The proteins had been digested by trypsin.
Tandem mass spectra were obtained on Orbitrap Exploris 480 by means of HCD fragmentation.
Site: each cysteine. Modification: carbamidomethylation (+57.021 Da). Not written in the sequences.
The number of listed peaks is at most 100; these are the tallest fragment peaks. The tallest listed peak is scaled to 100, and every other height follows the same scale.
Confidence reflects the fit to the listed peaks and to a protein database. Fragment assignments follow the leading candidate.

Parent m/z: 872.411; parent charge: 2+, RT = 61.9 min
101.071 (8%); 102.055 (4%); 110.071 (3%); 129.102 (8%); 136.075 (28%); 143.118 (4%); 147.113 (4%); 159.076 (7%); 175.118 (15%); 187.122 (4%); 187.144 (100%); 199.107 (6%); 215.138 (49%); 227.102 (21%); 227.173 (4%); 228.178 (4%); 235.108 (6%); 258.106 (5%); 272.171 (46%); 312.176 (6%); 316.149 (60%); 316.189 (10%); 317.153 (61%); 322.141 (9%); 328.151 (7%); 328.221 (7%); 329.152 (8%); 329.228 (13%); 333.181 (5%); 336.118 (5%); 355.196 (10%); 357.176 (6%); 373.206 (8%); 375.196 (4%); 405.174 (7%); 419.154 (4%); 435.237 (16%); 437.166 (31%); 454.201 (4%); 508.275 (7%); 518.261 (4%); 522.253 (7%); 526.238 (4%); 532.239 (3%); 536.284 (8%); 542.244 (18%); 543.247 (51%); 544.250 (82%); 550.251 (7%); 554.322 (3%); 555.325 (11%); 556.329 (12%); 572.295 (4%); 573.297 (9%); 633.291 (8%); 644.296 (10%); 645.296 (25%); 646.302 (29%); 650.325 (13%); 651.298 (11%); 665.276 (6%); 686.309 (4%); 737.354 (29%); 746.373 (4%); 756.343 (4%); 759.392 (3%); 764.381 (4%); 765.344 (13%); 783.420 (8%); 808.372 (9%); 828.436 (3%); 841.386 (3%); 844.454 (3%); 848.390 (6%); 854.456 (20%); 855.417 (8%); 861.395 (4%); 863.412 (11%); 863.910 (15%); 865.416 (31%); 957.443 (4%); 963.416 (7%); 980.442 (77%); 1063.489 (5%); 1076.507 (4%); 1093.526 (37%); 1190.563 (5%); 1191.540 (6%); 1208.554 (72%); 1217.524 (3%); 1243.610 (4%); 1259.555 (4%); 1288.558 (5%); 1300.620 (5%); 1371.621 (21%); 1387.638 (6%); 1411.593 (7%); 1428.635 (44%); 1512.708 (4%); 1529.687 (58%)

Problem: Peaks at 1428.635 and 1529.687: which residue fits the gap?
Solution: The gap equals 101.052 and corresponds to threonine (T), which has a residue mass of 101.048.

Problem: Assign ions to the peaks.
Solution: 187.144 [a2] | 980.442 [y8] | 1208.554 [b11] | 1529.687 [y13] | 215.138 [b2] | 272.171 [y2] | 1428.635 [y12] | 1093.526 [y9] | 865.416 [y7] | 437.166 [internal TGYD] | 737.354 [y6] | 136.075 [immonium Y] | 1371.621 [y11] | 435.237 [y3] | 175.118 [y1] | 863.910 [precursor-NH3^2] | 765.344 [y13^2] | 650.325 [y5] | 651.298 [b6] | 863.412 [precursor-H2O^2] | 316.189 [b3] | 355.196 [b4-H2O] | 322.141 [internal TGY] | 536.284 [y4] | 373.206 [b4] | 101.071 [immonium Q] | 633.291 [b6-H2O] | 1411.593 [y12-NH3] | 159.076 [internal TG] | 963.416 [y8-NH3] | 357.176 [internal IDQ] | 848.390 [y7-NH3] | 336.118 [internal GYD] | 518.261 [b5-H2O] | 746.373 [b7-H2O] | 861.395 [b8-H2O] | 764.381 [b7] | 756.343 [y13-H2O^2] | 686.309 [y11^2]

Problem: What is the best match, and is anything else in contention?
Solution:
* TITGYDIDQSNTYPR: 0.99

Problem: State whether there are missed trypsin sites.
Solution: Missed sites: 0.

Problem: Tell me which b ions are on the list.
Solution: b2, b3, b4, b6, b7 and b11.